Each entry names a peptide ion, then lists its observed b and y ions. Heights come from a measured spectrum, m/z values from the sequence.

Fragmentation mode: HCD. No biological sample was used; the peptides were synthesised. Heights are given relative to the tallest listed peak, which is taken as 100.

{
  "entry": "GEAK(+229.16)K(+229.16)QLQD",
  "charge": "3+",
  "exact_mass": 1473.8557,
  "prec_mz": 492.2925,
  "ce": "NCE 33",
  "peakList": [[134.045,6,"y1"],[187.071,23,"b2"],[258.108,7,"b3"],[262.103,16,"y2"],[308.187,5,"b4^2+"],[375.187,4,"y3"],[486.816,56,"b5^2+"],[550.845,100,"b6^2+"],[607.387,54,"b7^2+"],[609.385,7,"y6^2+"],[615.366,12,"b4"],[644.903,17,"y7^2+"],[671.416,4,"b8^2+"]]
}

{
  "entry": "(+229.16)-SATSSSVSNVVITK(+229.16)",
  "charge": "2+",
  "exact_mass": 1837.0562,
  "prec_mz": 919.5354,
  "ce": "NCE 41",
  "peakList": [[317.202,51,"b1"],[376.276,100,"y1"],[388.239,45,"b2"],[477.323,79,"y2"],[489.287,38,"b3"],[576.319,32,"b4"],[590.407,47,"y3"],[663.351,37,"b5"],[689.476,39,"y4"],[750.383,73,"b6"],[788.544,7,"y5"],[849.452,35,"b7"],[902.587,5,"y6"],[936.484,34,"b8"],[989.619,15,"y7"],[1050.526,68,"b9"],[1149.595,31,"b10"],[1175.720,4,"y9"],[1248.663,19,"b11"]]
}

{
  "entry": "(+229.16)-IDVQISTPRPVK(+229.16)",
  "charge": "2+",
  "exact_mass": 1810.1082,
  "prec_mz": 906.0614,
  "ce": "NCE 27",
  "peakList": [[343.254,36,"b1"],[376.276,18,"y1"],[458.281,94,"b2"],[557.350,37,"b3"],[572.397,12,"y3"],[620.367,11,"b9^2+"],[677.424,100,"y10^2+"],[685.408,35,"b4"],[718.427,24,"b11^2+"],[734.938,11,"y11^2+"],[798.492,39,"b5"],[825.551,33,"y5"],[926.598,21,"y6"],[986.572,20,"b7"],[1013.630,33,"y7"],[1126.715,18,"y8"],[1239.726,6,"b9"],[1254.773,29,"y9"],[1353.842,40,"y10"],[1435.847,8,"b11"],[1468.869,24,"y11"]]
}